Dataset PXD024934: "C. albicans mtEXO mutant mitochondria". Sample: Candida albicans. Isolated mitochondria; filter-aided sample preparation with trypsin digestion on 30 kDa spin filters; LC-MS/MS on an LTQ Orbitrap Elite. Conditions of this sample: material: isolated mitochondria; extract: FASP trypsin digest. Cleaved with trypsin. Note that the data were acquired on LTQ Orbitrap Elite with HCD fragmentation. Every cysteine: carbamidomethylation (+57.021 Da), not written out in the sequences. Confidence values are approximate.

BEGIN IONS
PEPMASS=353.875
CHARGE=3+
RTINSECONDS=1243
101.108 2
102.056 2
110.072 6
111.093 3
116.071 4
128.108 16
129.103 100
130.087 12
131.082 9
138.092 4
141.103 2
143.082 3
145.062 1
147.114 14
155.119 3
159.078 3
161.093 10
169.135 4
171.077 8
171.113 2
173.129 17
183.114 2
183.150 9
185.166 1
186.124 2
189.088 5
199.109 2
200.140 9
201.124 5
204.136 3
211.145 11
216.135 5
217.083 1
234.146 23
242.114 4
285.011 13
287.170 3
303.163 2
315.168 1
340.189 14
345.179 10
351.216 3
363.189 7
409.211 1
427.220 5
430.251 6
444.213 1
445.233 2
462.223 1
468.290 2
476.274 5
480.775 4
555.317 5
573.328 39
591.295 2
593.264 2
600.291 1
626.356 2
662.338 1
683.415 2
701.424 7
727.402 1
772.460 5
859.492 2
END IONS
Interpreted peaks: 147.114 = y1 +K | 234.146 = y2 +S | 363.189 = y3 +E | 476.274 = y4 +L | 573.328 = y5 +P | 287.170 = y5^2 | 701.424 = y6 +K | 351.216 = y6^2 | 772.460 = y7 +A | 859.492 = y8 +S | 430.251 = y8^2 | 480.775 = y9^2 +T | 201.124 = b2 +VT | 129.103 = y1-H2O | 130.087 = y1-NH3 | 216.135 = y2-H2O | 345.179 = y3-H2O | 555.317 = y5-H2O | 683.415 = y6-H2O | 183.114 = b2-H2O | 173.129 = a2 | 340.189 = int. PLE | 427.220 = int. PLES | 101.108 = Imm-K | 102.056 = Imm-E
Suggested sequence: VTSAKPLESK
Chance of being right: 0.99
PTMs: none | Chemical formula: C46H82N12O16 | Monoisotopic mass: 1058.5972 Da | Matched intensity: 66% | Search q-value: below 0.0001 | From protein: ATP synthase subunit 5, mitochondrial (ATP5, Q5A7P7) | Position in protein: 133-142